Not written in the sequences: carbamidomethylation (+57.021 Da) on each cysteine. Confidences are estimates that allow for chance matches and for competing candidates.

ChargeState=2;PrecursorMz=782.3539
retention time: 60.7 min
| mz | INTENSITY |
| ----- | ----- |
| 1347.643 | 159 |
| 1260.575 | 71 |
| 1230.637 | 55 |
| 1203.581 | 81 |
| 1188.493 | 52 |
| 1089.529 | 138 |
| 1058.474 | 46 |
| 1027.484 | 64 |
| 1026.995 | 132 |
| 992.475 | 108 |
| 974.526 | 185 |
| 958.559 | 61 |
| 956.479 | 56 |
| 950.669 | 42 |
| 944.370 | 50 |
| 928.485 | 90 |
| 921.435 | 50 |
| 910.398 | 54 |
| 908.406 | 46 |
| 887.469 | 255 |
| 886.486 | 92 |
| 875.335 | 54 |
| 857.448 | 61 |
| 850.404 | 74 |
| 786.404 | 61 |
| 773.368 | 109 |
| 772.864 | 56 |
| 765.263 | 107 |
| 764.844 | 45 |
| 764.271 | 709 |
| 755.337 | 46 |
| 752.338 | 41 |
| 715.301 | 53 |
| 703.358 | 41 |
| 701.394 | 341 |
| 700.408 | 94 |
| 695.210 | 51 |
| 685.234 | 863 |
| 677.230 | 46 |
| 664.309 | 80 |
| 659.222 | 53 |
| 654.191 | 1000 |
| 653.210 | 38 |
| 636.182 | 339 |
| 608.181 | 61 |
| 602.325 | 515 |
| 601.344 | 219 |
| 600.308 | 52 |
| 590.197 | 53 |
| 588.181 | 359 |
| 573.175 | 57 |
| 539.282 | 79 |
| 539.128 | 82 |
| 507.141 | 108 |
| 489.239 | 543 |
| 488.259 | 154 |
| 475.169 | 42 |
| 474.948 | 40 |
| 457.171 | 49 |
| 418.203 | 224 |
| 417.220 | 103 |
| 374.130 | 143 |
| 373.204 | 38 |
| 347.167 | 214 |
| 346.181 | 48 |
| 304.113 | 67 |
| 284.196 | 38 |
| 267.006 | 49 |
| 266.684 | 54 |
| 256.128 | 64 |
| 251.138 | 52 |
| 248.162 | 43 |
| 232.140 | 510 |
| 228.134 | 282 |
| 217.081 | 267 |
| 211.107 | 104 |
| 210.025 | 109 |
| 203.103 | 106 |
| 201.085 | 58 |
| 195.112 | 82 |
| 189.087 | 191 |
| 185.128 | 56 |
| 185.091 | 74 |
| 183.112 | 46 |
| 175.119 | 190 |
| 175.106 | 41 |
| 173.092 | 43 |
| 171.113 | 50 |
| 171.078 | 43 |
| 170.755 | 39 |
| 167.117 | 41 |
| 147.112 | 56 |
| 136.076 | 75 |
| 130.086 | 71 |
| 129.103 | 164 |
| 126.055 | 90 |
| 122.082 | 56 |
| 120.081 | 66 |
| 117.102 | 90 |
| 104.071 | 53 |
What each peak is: 175.119 [y1]; 189.087 [a2]; 217.081 [b2]; 232.140 [y2]; 284.196 [internal-VIA]; 304.113 [b3]; 347.167 [y3]; 374.130 [internal-SGND]; 418.203 [y4]; 457.171 [b5-H2O]; 489.239 [y5]; 573.175 [b6-NH3]; 590.197 [b6]; 602.325 [y6]; 659.222 [b7-H2O]; 677.230 [b7]; 701.394 [y7]; 887.469 [y8]; 944.370 [b9-H2O]; 956.479 [y9-H2O]; 1089.529 [y10]; 1203.581 [y11]; 1347.643 [y13]
Sequence: SESGNDSWVIAAN[+0.9840]GR (99%)
Modifications: deamidation on N13 | Chemical formula: C64H98N20O26 | Theoretical neutral mass: 1562.6961 Da | Bond coverage: 13 of 14

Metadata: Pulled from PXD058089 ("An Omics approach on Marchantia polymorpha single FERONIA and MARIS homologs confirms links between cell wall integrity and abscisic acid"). Taxon: Marchantia polymorpha. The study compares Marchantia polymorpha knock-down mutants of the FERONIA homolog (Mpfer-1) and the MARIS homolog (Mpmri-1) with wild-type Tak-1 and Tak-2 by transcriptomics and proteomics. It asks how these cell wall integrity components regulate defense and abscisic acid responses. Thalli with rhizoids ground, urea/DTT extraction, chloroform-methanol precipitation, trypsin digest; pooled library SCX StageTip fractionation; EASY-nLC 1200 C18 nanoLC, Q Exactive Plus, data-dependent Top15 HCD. Sample conditions: run type: fraction series; material: thallus with rhizoids; pooled conditions: Tak-1, Tak-2, Mpfer-1, Mpmri-1; extract: strong cation exchange fractionation; fraction: SCX fraction 5. The sample was digested using trypsin. Fragmentation was carried out by HCD, with Q Exactive Plus as the instrument.